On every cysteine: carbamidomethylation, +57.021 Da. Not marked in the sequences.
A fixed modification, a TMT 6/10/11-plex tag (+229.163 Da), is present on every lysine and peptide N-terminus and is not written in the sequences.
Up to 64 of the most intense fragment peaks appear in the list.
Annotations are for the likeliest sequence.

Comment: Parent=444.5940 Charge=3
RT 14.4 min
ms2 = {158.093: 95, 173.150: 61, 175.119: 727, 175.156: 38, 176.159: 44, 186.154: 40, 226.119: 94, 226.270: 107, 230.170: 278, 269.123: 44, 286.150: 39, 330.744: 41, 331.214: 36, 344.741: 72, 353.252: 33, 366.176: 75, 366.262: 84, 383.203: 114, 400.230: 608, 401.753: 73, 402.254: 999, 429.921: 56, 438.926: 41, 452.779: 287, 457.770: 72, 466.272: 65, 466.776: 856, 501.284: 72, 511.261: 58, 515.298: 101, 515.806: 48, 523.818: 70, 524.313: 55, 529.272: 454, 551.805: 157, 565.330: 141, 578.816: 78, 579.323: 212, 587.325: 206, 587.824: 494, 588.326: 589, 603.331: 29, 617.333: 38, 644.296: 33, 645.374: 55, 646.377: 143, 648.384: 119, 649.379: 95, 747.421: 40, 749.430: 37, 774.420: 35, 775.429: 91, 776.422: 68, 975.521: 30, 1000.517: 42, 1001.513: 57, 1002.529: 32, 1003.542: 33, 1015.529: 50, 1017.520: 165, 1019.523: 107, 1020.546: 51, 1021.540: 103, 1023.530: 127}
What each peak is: 158.093 is y1-NH3; 175.119 is y1; 226.119 is internal PQ; 230.170 is whole tag; 286.150 is y2-NH3; 331.214 is b1; 344.741 is b2 2+; 383.203 is y3-NH3; 400.230 is y3; 402.254 is b3 2+; 457.770 is b4-H2O 2+; 466.776 is b4 2+; 501.284 is y6 2+; 511.261 is y4-H2O; 515.298 is b5 2+; 529.272 is y4; 644.296 is y5
Proposed sequence: TKDEPQR
How sure: 0.99
Modifications: only the fixed ones; Molecular formula: C51[13C]8H100N14[15N]2O18; Theoretical neutral mass: 1330.7611 Da; Mass error: -0.7 ppm; Bonds covered: 6 of 6; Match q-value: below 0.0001; Order not fixed by the main ion series: none

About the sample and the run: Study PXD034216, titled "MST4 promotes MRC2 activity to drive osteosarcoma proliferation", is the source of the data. The sample is from Homo sapiens. Sample details: strain: SaOS-2; material: osteosarcoma cells; tmt mix: MST4 overexpression and empty vector control, three replicates each. Protease for the digest: trypsin. The mass spectrometer used was Orbitrap Fusion, with HCD as the fragmentation method.